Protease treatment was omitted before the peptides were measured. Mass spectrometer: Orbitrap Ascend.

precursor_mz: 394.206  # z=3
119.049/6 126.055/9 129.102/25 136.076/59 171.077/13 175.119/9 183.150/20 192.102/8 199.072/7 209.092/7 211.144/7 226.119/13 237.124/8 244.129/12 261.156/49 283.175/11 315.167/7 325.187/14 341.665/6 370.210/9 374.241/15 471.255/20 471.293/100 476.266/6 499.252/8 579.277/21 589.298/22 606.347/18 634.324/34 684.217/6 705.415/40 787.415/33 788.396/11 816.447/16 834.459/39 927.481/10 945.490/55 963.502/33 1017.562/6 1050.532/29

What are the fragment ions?
261.156 y2; 374.241 y3; 471.293 y4; 788.396 y7; 579.277 b5; 129.102 y1-H2O; 244.129 y2-NH3; 237.124 a2; 315.167 internal-KDA; 325.187 internal-PIN; 136.076 imm(Y)

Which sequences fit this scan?
YTKDAMPINK
Conf.: confident, 99%
Another precursor seems to contribute: ESEEVRQFR (3+), giving 175.119 y1; 606.347 y4; 705.415 y5; 834.459 y6; 963.502 y7; 1050.532 y8